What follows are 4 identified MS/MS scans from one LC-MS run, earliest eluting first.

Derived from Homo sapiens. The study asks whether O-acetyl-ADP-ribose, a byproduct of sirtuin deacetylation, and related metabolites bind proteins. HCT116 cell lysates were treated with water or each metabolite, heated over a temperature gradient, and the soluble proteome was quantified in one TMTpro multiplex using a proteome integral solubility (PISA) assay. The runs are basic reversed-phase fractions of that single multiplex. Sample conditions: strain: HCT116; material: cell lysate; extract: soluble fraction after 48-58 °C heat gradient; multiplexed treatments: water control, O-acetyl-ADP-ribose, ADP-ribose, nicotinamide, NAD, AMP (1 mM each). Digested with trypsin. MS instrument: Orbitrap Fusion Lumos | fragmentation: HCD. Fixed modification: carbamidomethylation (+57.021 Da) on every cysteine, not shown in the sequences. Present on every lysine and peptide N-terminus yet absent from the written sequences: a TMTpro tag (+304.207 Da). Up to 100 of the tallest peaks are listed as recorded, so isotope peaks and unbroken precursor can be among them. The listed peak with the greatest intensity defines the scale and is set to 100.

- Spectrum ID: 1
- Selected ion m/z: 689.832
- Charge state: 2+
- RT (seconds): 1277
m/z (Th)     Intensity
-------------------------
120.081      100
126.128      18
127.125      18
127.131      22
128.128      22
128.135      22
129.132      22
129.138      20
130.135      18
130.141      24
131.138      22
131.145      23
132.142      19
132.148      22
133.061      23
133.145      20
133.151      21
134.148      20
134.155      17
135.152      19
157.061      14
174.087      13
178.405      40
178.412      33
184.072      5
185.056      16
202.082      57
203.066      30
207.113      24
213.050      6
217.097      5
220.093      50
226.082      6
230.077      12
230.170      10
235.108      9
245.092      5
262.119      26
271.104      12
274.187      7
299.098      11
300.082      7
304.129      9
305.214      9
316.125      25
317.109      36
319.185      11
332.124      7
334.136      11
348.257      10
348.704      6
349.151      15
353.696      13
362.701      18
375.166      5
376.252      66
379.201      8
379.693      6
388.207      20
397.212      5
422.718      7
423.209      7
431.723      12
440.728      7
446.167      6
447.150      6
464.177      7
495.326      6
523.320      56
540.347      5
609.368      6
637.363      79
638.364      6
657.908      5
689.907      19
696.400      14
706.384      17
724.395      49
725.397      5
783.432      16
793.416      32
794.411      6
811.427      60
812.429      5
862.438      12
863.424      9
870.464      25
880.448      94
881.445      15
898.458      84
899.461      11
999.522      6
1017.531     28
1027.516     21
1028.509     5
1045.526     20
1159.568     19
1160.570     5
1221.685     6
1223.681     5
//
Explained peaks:
* 220.093 = y2
* 334.136 = y3
* 376.252 = b1
* 523.320 = b2
* 637.363 = b3
* 724.395 = b4
* 811.427 = b5
* 898.458 = b6
* 1045.526 = b7
* 1159.568 = b8
* 202.082 = y2-H2O
* 203.066 = y2-NH3
* 316.125 = y3-H2O
* 317.109 = y3-NH3
* 464.177 = y4-NH3
* 706.384 = b4-H2O
* 793.416 = b5-H2O
* 880.448 = b6-H2O
* 1027.516 = b7-H2O
* 348.257 = a1
* 495.326 = a2
* 609.368 = a3
* 696.400 = a4
* 783.432 = a5
* 870.464 = a6
* 1017.531 = a7
* 207.113 = int(SF-CO)
* 217.097 = int(SF-H2O)
* 235.108 = int(SF)
* 262.119 = int(FN)
* 349.151 = int(FNS)
* 120.081 = Imm-F
* 305.214 = whole tag
* 126.128 = tag reporter
* 127.125 = tag reporter
* 127.131 = tag reporter
* 128.128 = tag reporter
* 128.135 = tag reporter
* 129.132 = tag reporter
* 129.138 = tag reporter
* 130.135 = tag reporter
* 130.141 = tag reporter
* 131.138 = tag reporter
* 131.145 = tag reporter
* 132.142 = tag reporter
* 132.148 = tag reporter
* 133.145 = tag reporter
* 133.151 = tag reporter
* 134.148 = tag reporter
* 134.155 = tag reporter
* 135.152 = tag reporter
* 638.364 = b3 M+1
* 725.397 = b4 M+1
* 812.429 = b5 M+1
* 881.445 = b6-H2O M+1
* 899.461 = b6 M+1
* 1160.570 = b8 M+1
Candidate: AFNSSSFNSN
Confidence: 0.99
Monoisotopic mass: 1377.6485 Da | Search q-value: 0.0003 | Taxon: Homo sapiens | Order not shown by the fragments: S9-N10

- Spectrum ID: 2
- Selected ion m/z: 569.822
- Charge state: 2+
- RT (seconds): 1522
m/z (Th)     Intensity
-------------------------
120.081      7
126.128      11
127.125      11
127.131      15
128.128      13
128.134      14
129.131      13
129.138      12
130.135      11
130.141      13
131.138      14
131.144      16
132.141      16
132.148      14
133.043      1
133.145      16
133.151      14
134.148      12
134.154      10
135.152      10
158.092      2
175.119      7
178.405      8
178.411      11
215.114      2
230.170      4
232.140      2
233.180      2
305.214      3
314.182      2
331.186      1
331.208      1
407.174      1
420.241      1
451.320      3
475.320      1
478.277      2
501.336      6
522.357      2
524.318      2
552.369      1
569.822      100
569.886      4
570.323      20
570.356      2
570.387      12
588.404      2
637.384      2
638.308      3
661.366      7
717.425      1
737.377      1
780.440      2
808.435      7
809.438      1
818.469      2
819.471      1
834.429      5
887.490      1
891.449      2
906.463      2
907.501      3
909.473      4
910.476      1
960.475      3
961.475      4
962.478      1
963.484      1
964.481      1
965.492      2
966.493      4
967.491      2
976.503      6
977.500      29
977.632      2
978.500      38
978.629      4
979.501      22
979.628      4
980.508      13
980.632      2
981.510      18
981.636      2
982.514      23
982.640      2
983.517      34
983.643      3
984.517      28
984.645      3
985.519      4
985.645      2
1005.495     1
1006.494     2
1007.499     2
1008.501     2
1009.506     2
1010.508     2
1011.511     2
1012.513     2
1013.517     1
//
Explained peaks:
* 175.119 = y1
* 232.140 = y2
* 331.208 = y3
* 478.277 = y4
* 638.308 = y5
* 737.377 = y6
* 501.336 = b2
* 661.366 = b3
* 808.435 = b4
* 907.501 = b5
* 158.092 = y1-NH3
* 215.114 = y2-NH3
* 314.182 = y3-NH3
* 780.440 = a4
* 569.822 = precursor^2+
* 120.081 = Imm-F
* 133.043 = Imm-C(cam)
* 305.214 = whole tag
* 126.128 = tag reporter
* 127.125 = tag reporter
* 127.131 = tag reporter
* 128.128 = tag reporter
* 128.134 = tag reporter
* 129.131 = tag reporter
* 129.138 = tag reporter
* 130.135 = tag reporter
* 130.141 = tag reporter
* 131.138 = tag reporter
* 131.144 = tag reporter
* 132.141 = tag reporter
* 132.148 = tag reporter
* 133.145 = tag reporter
* 133.151 = tag reporter
* 134.148 = tag reporter
* 134.154 = tag reporter
* 135.152 = tag reporter
* 570.323 = precursor^2+ M+1
* 809.438 = b4 M+1
Candidate: PVCFVGR
Confidence: 0.99
Monoisotopic mass: 1137.6289 Da | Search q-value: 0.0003 | Taxon: Homo sapiens | Order not shown by the fragments: none

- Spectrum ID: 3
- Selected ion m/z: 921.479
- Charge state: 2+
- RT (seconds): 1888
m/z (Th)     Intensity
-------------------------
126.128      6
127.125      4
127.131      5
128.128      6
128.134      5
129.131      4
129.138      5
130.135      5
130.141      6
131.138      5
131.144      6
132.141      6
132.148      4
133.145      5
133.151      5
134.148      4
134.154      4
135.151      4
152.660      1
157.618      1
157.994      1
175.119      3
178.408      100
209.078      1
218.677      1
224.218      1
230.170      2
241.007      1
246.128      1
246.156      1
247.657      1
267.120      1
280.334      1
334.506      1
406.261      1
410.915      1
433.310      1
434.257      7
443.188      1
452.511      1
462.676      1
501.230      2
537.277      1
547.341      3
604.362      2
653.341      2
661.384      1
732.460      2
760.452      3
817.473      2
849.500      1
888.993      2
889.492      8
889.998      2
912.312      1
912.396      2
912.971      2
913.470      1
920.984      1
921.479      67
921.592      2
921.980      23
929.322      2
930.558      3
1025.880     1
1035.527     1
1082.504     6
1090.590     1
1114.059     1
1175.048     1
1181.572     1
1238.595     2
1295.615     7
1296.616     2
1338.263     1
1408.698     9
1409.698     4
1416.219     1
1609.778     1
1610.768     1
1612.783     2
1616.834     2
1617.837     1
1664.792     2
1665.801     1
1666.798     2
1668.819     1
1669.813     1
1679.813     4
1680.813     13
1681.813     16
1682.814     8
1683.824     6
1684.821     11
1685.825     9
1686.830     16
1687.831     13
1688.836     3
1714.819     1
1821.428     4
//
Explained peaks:
* 175.119 = y1
* 246.156 = y2
* 537.277 = y4
* 912.396 = y7
* 1082.504 = y9
* 1181.572 = y10
* 1238.595 = y11
* 1295.615 = y12
* 1408.698 = y13
* 434.257 = b1
* 547.341 = b2
* 604.362 = b3
* 661.384 = b4
* 760.452 = b5
* 817.473 = b6
* 930.558 = b7
* 1090.590 = b8
* 406.261 = a1
* 732.460 = a5
* 912.971 = precursor-NH3^2+
* 921.479 = precursor^2+
* 126.128 = tag reporter
* 127.125 = tag reporter
* 127.131 = tag reporter
* 128.128 = tag reporter
* 128.134 = tag reporter
* 129.131 = tag reporter
* 129.138 = tag reporter
* 130.135 = tag reporter
* 130.141 = tag reporter
* 131.138 = tag reporter
* 131.144 = tag reporter
* 132.141 = tag reporter
* 132.148 = tag reporter
* 133.145 = tag reporter
* 133.151 = tag reporter
* 134.148 = tag reporter
* 134.154 = tag reporter
* 135.151 = tag reporter
* 913.470 = precursor-NH3^2+ M+1
* 921.980 = precursor^2+ M+1
* 1296.616 = y12 M+1
* 1409.698 = y13 M+1
Candidate: ELGGVGLCNTQYAR
Confidence: 0.99
Monoisotopic mass: 1840.9426 Da | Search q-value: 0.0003 | Taxon: Homo sapiens | Order not shown by the fragments: N9-T10, Q11-Y12

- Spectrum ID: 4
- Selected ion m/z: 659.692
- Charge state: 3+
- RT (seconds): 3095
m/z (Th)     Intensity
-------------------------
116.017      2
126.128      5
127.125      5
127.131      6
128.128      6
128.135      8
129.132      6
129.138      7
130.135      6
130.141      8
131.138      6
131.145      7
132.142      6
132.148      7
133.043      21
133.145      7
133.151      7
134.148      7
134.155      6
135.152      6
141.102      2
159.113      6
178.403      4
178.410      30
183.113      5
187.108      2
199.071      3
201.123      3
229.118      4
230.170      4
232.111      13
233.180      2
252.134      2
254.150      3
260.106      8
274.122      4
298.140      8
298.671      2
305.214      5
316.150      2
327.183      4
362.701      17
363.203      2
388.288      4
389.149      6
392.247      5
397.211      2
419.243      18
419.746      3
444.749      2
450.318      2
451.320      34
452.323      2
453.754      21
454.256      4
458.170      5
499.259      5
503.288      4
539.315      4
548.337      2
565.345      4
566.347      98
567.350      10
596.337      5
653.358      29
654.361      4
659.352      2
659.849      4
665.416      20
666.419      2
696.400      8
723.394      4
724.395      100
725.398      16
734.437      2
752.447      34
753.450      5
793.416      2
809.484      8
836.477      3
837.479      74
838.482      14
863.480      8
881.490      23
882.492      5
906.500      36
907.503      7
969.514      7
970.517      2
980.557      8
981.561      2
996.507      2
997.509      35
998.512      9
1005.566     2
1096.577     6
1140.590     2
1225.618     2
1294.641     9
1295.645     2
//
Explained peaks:
* 451.320 = y1
* 566.347 = y2
* 665.416 = y3
* 752.447 = y4
* 881.490 = y5
* 980.557 = y6
* 1140.590 = y7
* 793.416 = y12^2+
* 392.247 = b1
* 539.315 = b2
* 596.337 = b3
* 653.358 = b4
* 724.395 = b5
* 837.479 = b6
* 997.509 = b7
* 1096.577 = b8
* 1225.618 = b9
* 548.337 = y2-H2O
* 734.437 = y4-H2O
* 863.480 = y5-H2O
* 1294.641 = b10-H2O
* 696.400 = a5
* 809.484 = a6
* 969.514 = a7
* 159.113 = int(SV-CO)
* 187.108 = int(SV)
* 201.123 = int(VE-CO)
* 229.118 = int(VE)
* 232.111 = int(CV-CO)
* 260.106 = int(CV)
* 274.122 = int(LC)
* 298.140 = int(VES-H2O)
* 316.150 = int(VES)
* 389.149 = int(CVE)
* 133.043 = Imm-C(cam)
* 305.214 = whole tag
* 126.128 = tag reporter
* 127.125 = tag reporter
* 127.131 = tag reporter
* 128.128 = tag reporter
* 128.135 = tag reporter
* 129.132 = tag reporter
* 129.138 = tag reporter
* 130.135 = tag reporter
* 130.141 = tag reporter
* 131.138 = tag reporter
* 131.145 = tag reporter
* 132.142 = tag reporter
* 132.148 = tag reporter
* 133.145 = tag reporter
* 133.151 = tag reporter
* 134.148 = tag reporter
* 134.155 = tag reporter
* 135.152 = tag reporter
* 452.323 = y1 M+1
* 567.350 = y2 M+1
* 654.361 = b4 M+1
* 666.419 = y3 M+1
* 725.398 = b5 M+1
* 753.450 = y4 M+1
* 838.482 = b6 M+1
* 882.492 = y5 M+1
* 970.517 = a7 M+1
* 981.561 = y6 M+1
* 998.512 = b7 M+1
* 1295.645 = b10-H2O M+1
Candidate: SFGGALCVESVDK
Confidence: 0.99
Monoisotopic mass: 1976.0534 Da | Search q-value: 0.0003 | Taxon: Homo sapiens | Order not shown by the fragments: none